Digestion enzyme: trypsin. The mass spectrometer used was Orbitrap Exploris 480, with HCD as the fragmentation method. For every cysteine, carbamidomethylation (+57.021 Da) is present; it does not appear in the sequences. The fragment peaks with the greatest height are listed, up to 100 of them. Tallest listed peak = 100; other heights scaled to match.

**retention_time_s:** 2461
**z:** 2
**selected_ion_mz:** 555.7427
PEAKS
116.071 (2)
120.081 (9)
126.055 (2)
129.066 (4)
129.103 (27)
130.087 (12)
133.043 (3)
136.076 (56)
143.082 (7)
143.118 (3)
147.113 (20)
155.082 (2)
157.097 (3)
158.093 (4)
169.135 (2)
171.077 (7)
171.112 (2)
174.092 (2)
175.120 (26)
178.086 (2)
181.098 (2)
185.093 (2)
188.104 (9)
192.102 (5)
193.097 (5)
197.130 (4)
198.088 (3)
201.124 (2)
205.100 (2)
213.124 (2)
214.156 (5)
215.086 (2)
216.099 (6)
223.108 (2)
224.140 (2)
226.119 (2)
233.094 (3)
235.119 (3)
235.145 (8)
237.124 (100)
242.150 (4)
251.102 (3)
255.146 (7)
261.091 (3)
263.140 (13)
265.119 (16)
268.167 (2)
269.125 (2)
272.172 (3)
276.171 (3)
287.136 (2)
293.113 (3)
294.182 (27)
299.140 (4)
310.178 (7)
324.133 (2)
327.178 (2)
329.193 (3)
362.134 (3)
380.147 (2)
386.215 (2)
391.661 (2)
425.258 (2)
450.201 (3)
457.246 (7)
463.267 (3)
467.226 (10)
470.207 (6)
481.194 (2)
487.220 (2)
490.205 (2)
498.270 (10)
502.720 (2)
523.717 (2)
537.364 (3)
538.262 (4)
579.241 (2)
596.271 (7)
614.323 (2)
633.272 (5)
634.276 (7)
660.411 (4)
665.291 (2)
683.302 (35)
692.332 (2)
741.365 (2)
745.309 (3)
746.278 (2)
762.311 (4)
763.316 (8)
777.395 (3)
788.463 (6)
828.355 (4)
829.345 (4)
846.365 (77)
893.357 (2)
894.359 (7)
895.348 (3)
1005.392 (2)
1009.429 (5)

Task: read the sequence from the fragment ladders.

The uncharged mass of the precursor at m/z 555.7427 (2+) is 1109.471 Da.

Beginning at water plus a proton (19.018), read the y ions from the C-terminus:
y1 175.120: +156.102 = R
y3 467.226: +292.106 = a gap, perhaps E + Y
y4 596.271: +129.045 = E
y5 683.302: +87.031 = S
y6 846.365: +163.063 = Y
y7 1009.429: +163.064 = Y
The last y ion falls 101.05 short of MH+, which corresponds to T

These steps get as far as TYYSE[292.106]R, leaving the gaps open.

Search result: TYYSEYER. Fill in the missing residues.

292.106: YE, 292.106 by calculation
The whole peptide comes to 1109.467 Da, against 1109.471 measured.

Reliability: 99%
Annotated peaks:
a2+	237.124
y6+	846.365
immonium Y	136.076
y5+	683.302
y1+	175.120
b2+	265.119
y3+	467.226
y4+	596.271
y7+	1009.429
y1-NH3+	158.093
y6-NH3+	829.345
y6-H2O+	828.355
y3-NH3+	450.201
int YSE-H2O	362.134
int YS	251.102
int YS-H2O	233.094
int EY	293.113
y4-NH3+	579.241
int YSE	380.147
int YS-CO	223.108
y2-NH3+	287.136
y5-H2O+	665.291
Probable co-eluting peptide: NTMEYCYK (2+, m/z 554.73): y1+ 147.113, b2+ 216.099, y2+ 310.178, y3+ 470.207, y4+ 633.272, y5+ 762.311, y6+ 893.357